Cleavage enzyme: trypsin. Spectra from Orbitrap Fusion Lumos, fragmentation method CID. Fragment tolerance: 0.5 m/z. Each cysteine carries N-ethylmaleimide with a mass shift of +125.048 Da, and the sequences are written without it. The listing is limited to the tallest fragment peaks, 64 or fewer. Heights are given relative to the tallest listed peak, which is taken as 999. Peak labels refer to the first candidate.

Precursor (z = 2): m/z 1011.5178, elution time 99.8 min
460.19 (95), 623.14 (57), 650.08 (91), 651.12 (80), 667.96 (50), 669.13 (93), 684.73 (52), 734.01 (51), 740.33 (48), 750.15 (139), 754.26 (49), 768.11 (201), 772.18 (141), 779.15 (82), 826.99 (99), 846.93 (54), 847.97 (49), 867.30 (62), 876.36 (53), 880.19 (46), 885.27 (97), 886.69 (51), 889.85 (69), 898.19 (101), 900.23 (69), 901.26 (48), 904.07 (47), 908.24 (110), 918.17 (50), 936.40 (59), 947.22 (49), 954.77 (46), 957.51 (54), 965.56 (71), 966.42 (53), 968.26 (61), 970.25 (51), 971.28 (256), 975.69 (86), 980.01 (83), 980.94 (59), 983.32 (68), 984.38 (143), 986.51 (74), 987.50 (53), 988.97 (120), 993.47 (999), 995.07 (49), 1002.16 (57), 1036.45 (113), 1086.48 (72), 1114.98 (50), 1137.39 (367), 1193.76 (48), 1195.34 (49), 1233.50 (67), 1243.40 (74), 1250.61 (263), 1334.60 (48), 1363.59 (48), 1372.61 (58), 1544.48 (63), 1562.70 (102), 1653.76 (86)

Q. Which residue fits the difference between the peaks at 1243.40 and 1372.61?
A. Measured gap 129.21 versus residue mass 129.04: a match to glutamate (E).

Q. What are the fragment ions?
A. 650.08 [y5], 754.26 [b7-H2O], 772.18 [b7], 779.15 [y6], 867.30 [b8-H2O], 885.27 [b8], 898.19 [y15(2+)], 908.24 [y7], 954.77 [y16(2+)], 968.26 [b9-H2O], 1036.45 [y8], 1086.48 [a10], 1137.39 [y9], 1233.50 [y10-NH3], 1243.40 [b11], 1250.61 [y10], 1363.59 [y11], 1372.61 [b12]

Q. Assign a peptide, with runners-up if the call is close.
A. IITDDTLLTQEELNEFK - 99%

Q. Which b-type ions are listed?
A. b7, b8, b11 and b12.